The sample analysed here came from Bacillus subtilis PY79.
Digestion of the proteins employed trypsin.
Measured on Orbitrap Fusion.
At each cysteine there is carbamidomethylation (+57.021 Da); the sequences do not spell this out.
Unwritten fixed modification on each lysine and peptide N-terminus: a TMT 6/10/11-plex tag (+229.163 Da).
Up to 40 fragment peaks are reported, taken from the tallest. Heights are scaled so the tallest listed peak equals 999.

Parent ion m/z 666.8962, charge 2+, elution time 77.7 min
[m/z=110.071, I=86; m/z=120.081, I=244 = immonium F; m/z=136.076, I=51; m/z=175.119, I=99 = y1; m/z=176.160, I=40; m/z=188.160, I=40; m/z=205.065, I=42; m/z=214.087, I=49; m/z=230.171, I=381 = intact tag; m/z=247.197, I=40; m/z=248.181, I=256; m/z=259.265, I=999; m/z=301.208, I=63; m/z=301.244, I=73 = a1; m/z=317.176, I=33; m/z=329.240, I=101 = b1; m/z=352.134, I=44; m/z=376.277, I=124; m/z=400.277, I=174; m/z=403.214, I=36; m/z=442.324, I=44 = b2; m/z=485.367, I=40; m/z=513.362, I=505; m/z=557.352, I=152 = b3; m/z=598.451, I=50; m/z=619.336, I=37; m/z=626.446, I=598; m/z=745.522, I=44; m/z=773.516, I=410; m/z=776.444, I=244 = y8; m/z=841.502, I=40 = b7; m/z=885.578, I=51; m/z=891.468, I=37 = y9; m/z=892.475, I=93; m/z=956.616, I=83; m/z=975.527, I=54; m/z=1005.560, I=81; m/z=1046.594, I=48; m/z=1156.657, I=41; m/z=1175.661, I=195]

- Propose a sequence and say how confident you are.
  VLN[+0.9840]LGGGFGIR (secure, 99%)